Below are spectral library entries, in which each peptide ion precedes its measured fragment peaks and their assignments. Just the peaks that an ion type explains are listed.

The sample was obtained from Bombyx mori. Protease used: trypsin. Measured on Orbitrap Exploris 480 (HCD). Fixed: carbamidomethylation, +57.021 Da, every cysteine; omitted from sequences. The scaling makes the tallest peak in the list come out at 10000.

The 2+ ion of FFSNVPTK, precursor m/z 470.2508
(120.081, 10000) = immonium F
(345.214, 2976) = y_3+
(267.150, 1377) = a_2+
(645.359, 1201) = y_6+
(147.113, 1111) = y_1+
(129.103, 1049) = y_1-H2O+
(202.083, 678) = SN internal
(130.087, 518) = y_1-NH3+
(248.161, 395) = y_2+
(792.425, 365) = y_7+
(199.108, 281) = PT internal
(327.203, 279) = y_3-H2O+
(171.113, 256) = PT-CO internal
(349.151, 211) = FSN internal
(301.153, 206) = SNV internal
(295.145, 190) = b_2+
How sure: 0.99

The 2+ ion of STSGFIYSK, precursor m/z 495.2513
(120.081, 10000) = immonium F
(161.093, 5838) = a_2+
(397.209, 4639) = y_3+
(801.415, 4590) = y_7+
(136.076, 4560) = immonium Y
(189.087, 3439) = b_2+
(292.130, 3381) = SGF internal
(171.077, 3152) = b_2-H2O+
(234.145, 2988) = y_2+
(129.103, 2908) = y_1-H2O+
(147.113, 2701) = y_1+
(130.086, 2068) = y_1-NH3+
(714.382, 1999) = y_6+
How sure: 0.99

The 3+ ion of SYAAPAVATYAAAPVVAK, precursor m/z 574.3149
(223.108, 10000) = a_2+
(513.340, 3508) = y_5+
(169.097, 3403) = AP internal
(251.103, 3042) = b_2+
(268.167, 2756) = PAV internal
(322.141, 2644) = b_3+
(655.417, 2583) = y_7+
(726.458, 2483) = y_8+
(317.219, 1658) = y_3+
(584.379, 1537) = y_6+
(197.129, 1523) = PV internal
(296.200, 1346) = PVV internal
(367.234, 1248) = APVV internal
(218.150, 1201) = y_2+
(240.135, 1161) = AAP internal
(169.134, 1122) = PV-CO internal
(393.179, 988) = b_4+
(561.269, 836) = b_6+
(889.515, 833) = y_9+
(990.560, 833) = y_10+
(660.338, 706) = b_7+
How sure: 0.99

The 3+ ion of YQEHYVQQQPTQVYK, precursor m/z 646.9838
(735.405, 10000) = y_6+
(820.365, 4265) = b_6+
(721.296, 3219) = b_5+
(948.425, 3086) = b_7+
(327.167, 2771) = QPT internal
(426.236, 2288) = PTQV internal
(558.232, 1989) = b_4+
(846.440, 1897) = y_7-NH3+
(310.178, 1787) = y_2+
(309.157, 1585) = QPT-H2O internal
(693.302, 1444) = a_5+
(368.207, 1396) = y_6++
(638.353, 1348) = y_5+
(530.236, 1311) = b_8-NH3++
(1076.486, 1276) = b_8+
(888.434, 1176) = y_14++
(474.715, 1163) = b_7++
(257.125, 1158) = QQ internal
(292.130, 1120) = b_2+
(267.109, 942) = EH internal
(239.114, 930) = EH-CO internal
(409.249, 911) = y_3+
(430.173, 811) = EHY internal
(792.371, 792) = a_6+
(845.456, 751) = y_7-H2O+
How sure: 0.99

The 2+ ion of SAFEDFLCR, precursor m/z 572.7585
(120.081, 10000) = immonium F
(710.331, 4675) = y_5+
(839.374, 4312) = y_6+
(131.082, 3391) = a_2+
(595.303, 3154) = y_4+
(986.443, 2866) = y_7+
(249.124, 1514) = FE-CO internal
(159.077, 1459) = b_2+
(175.119, 1274) = y_1+
(277.119, 1112) = FE internal
(448.236, 1042) = y_3+
(335.150, 941) = y_2+
(392.145, 840) = FED internal
(318.124, 745) = y_2-NH3+
(821.356, 709) = y_6-H2O+
(306.146, 462) = b_3+
How sure: 0.99